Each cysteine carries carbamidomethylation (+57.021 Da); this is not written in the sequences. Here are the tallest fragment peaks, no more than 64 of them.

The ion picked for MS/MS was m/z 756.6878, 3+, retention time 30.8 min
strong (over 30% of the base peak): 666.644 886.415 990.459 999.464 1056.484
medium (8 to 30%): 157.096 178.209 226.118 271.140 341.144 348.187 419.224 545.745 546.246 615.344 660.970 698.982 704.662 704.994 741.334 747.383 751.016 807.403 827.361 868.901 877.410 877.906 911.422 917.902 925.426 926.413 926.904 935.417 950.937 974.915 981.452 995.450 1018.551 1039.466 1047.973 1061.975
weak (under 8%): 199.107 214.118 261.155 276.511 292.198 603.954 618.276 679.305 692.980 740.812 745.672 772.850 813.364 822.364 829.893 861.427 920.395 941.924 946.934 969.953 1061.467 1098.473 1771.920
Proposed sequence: GVNPENLEAKGFGSSQPVASNK plus a calcium ion in place of two protons (+37.947 Da), site not determined
Certainty: fairly confident, 90%
Runners-up: -
Protein: OmpA/MotB domain protein (Fjoh_0697, A5FM39)
Location: 442-463
Organism: Flavobacterium johnsoniae
Neutral mass: 2267.042 Da
Identified fragments: 157.096 (b2) | 214.118 (internal VN) | 226.118 (internal QP) | 261.155 (y2) | 271.140 (b3) | 341.144 (internal NPE) | 348.187 (y3) | 419.224 (y4) | 545.745 (b10^2) | 546.246 (b10^2 iso1) | 615.344 (y6) | 666.644 (y19^3) | 704.662 (y20^3) | 704.994 (y20^3 iso1) | 751.016 (precursor-17^3) | 772.850 (y15^2) | 827.361 (b16^2) | 877.410 (y17-18^2) | 877.906 (y17-17^2) | 886.415 (y17^2) | 925.426 (b18^2) | 941.924 (y18-18^2) | 950.937 (y18^2) | 990.459 (y19-18^2) | 995.450 (b20-18^2) | 999.464 (y19^2) | 1047.973 (y20-17^2) | 1056.484 (y20^2)

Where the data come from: The analysed material came from Flavobacterium johnsoniae UW101. Sample details: strain: UW101; extract: SDS-PAGE gel bands, trypsin digest. Enzyme: trypsin. The instrument was Orbitrap Fusion Lumos.